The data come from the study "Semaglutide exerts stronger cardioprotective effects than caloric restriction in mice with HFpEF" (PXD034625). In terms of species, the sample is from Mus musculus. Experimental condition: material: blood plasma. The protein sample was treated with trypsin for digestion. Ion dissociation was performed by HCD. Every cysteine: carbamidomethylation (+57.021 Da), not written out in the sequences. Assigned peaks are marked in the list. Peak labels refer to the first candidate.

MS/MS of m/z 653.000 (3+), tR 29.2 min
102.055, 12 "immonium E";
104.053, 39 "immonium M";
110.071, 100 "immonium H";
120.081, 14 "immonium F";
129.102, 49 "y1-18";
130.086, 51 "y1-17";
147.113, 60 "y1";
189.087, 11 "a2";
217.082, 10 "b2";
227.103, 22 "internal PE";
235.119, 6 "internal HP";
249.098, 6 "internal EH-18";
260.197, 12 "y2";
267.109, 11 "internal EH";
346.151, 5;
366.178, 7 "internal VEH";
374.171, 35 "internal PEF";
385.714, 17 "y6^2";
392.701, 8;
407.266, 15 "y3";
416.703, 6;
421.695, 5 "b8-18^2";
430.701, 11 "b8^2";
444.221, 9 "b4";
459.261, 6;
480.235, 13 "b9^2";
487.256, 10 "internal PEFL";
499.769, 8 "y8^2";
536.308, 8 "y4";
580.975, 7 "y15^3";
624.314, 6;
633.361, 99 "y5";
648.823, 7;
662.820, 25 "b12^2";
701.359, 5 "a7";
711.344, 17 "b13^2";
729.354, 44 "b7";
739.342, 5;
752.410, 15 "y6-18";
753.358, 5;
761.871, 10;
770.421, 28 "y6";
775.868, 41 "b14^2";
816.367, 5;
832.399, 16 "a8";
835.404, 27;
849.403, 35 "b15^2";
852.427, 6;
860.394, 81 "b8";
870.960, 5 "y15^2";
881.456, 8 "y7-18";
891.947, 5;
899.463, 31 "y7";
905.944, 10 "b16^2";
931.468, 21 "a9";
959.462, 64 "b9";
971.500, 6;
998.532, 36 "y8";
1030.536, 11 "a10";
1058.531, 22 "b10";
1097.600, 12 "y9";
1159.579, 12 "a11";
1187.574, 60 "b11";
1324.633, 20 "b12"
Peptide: SEARPSTMVVEHPEFLK
Reliability: almost certain, 99%
Chemical formula: C86H137N23O27S; Calculated mass: 1955.9775 Da; Source protein: Gelsolin (Gsn, P13020); Specificity: one end was not made by the enzyme